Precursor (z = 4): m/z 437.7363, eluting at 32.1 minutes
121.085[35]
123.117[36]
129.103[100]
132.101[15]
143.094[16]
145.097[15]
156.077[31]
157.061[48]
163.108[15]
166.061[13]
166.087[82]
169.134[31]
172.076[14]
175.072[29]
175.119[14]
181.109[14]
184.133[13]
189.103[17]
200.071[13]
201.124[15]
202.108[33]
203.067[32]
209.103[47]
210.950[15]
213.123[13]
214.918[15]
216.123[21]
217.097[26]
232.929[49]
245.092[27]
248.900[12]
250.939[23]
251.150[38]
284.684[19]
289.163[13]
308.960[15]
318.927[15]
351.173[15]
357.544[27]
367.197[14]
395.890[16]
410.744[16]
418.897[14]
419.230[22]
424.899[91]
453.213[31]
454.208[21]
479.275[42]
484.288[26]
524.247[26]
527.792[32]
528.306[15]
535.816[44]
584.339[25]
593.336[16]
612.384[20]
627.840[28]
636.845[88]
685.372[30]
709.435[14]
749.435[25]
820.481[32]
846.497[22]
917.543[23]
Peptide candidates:
  SDLHAHKLRVDPVNF: good
Mods: none
Molecular formula: C78H122N24O22
Monoisotopic mass: 1746.9166 Da
Error: -0.3 ppm
Matched intensity: 26%
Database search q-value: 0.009
Interpreted peaks:
424.899	b11+++
636.845	b11++
166.087	y1
203.067	b2
453.213	b4
685.372	b12++
175.072	a2
627.840	b11-H2O++
484.288	internal LRVD
524.247	b5

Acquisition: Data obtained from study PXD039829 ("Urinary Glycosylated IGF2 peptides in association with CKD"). The biological material was derived from Homo sapiens. Sample conditions: material: urine; method: CE-MS/MS, Orbitrap Velos, positive mode, HCD. No protease step here; the peptides were measured undigested.